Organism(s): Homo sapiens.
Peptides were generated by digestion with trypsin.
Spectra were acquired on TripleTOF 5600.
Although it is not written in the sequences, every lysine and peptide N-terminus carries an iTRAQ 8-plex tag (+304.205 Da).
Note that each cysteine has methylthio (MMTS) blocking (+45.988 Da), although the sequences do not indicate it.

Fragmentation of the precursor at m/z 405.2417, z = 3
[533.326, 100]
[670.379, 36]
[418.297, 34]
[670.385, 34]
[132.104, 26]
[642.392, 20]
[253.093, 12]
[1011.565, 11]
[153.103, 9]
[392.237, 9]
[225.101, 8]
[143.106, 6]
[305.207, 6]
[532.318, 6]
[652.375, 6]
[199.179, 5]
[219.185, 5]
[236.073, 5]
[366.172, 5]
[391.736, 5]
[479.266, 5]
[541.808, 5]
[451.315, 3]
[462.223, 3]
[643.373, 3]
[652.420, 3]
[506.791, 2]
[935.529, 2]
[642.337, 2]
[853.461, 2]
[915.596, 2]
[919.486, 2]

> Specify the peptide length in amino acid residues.
Peptide length = 8 residues.

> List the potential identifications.
IDHILDAL
Estimated probability: 0.99

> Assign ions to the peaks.
mz,ion
132.104,y1
253.093,DH internal
392.237,b4^2+
418.297,b1
533.326,b2
541.808,b7^2+
642.392,a3
652.375,b3-H2O
670.385,b3
1011.565,b6

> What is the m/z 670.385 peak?
The signal at m/z 670.385 corresponds to b3, namely the first 3 residues (IDH), charge 1+.

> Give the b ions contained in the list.
b1, b2, b3, b4, b6 and b7.